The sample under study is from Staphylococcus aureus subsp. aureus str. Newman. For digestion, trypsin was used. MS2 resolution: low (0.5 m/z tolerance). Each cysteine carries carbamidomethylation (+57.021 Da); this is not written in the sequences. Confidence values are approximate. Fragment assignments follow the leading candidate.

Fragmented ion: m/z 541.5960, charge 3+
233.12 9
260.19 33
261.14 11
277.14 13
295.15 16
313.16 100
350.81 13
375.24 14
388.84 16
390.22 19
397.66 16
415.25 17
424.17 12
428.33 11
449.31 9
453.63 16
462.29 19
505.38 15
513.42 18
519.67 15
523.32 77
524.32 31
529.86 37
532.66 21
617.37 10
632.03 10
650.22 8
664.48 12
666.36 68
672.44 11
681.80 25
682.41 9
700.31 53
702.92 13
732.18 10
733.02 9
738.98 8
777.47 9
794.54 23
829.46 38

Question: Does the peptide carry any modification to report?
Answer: No modifications to list.

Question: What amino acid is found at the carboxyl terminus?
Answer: Lysine (K).

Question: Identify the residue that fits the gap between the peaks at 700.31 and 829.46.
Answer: Gap: 129.15 | Match: glutamate (E) | Residue mass: 129.04

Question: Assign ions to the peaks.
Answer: y2 at 260.19; y3 at 375.24; y5 at 666.36; y6 at 794.54; y6^2 at 397.66; y7^2 at 462.29; y9^2 at 617.37; y10^2 at 681.80; b3 at 390.22; b5 at 700.31; b6 at 829.46; b6^2 at 415.25; b11^2 at 738.98; a2 at 233.12

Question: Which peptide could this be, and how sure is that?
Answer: LFEFYEQQYDIK
Confidence in the match: confident, 99%

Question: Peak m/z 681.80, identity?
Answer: m/z 681.80 corresponds to y10^2, i.e. the last 10 residues (EFYEQQYDIK), charge 2+.

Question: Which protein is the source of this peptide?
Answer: homocysteine desulfhydrase (NWMN_0351, A0A0H3KEB2), residues 102 to 113.